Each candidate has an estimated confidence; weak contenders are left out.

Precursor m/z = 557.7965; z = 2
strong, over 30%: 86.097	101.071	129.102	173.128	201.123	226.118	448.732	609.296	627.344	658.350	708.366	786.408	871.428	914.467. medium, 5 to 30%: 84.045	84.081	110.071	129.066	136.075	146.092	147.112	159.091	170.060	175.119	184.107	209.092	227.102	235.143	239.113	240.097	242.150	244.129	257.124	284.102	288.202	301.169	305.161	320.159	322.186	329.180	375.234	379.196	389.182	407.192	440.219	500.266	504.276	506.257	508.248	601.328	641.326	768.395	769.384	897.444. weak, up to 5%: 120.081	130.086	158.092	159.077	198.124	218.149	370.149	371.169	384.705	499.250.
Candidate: SLQQGPESLR 0.99
Modifications: none
Formula: C46H79N15O17
Calculated monoisotopic mass: 1113.5778 Da
Precursor mass error: +0.5 ppm
Explained intensity: 53%
Cleavages seen: 8 of 9
Protein match: TRIO and F-actin-binding protein (Triobp, Q99KW3)
Position in protein: 1829-1838
Protein's organism: Mus musculus
Fragment matches: 84.045 immonium E-H2O, 86.097 immonium L/I, 101.071 immonium Q, 158.092 y1-NH3, 173.128 a2, 175.119 y1, 201.123 b2, 209.092 int PE-H2O, 227.102 int PE, 242.150 int LQ, 257.124 int QQ, 288.202 y2, 301.169 y5^2, 329.180 b3, 375.234 y3, 384.705 y7-H2O^2, 448.732 y8-H2O^2, 504.276 y4, 601.328 y5, 641.326 y6-NH3, 658.350 y6, 768.395 y7-H2O, 769.384 y7-NH3, 786.408 y7, 897.444 y8-NH3, 914.467 y8
Probably co-isolated: DKYVTGEFR [z=2] - 244.129 b2, 322.186 y2, 407.192 b3, 506.257 b4, 508.248 y4, 609.296 y5, 708.366 y6, 871.428 y7

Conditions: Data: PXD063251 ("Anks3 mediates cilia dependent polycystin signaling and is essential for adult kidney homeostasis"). The sample was prepared from Mus musculus. The sample: strain: Pkd1 flox/flox; Pax8rtTA; TetOCre; material: primary kidney cell culture; extract: anti-Anks3 immunoprecipitate, 75 kDa gel band. Protease for the digest: trypsin. The mass spectrometer used for acquisition was Q Exactive Plus.